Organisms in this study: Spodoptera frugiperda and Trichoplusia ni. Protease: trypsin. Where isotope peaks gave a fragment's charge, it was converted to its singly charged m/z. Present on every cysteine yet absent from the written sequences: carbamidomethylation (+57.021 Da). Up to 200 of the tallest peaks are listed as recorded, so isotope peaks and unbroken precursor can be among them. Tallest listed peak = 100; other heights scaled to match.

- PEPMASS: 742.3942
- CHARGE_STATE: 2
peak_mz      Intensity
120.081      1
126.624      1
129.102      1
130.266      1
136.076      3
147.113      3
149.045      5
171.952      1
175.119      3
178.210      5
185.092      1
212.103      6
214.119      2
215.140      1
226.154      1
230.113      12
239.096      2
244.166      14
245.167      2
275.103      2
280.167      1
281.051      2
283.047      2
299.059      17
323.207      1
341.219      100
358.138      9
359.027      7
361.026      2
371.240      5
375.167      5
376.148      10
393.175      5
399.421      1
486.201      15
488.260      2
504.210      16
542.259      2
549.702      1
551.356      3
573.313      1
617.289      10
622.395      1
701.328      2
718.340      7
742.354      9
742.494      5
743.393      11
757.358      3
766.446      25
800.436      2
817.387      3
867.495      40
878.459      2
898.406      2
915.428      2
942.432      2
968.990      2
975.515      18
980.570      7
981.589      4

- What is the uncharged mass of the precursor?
  1482.774 Da; that is (m/z − 1.00728) times 2.

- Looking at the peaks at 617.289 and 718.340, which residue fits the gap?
  The gap equals 101.051 and corresponds to threonine (T), which has a residue mass of 101.048.

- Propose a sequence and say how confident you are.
  [Gln->pyro-Glu]-QYTQLTGSAPIPPK
How sure: 99%

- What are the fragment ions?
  {"129.102": "y1-H2O", "136.076": "Imm-Y", "147.113": "y1", "212.103": "int TQ-H2O", "215.140": "int LT", "226.154": "y2-H2O", "230.113": "int TQ", "244.166": "y2", "245.167": "y2 isotope", "275.103": "b2", "323.207": "y3-H2O", "341.219": "y3", "358.138": "b3-H2O", "375.167": "int YTQ-H2O", "376.148": "b3", "393.175": "int YTQ", "486.201": "b4-H2O", "504.210": "b4", "551.356": "y5", "617.289": "b5", "622.395": "y6", "718.340": "b6", "757.358": "b7-H2O", "766.446": "y8", "867.495": "y9", "915.428": "b9-H2O", "980.570": "y10"}

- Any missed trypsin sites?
  No missed sites.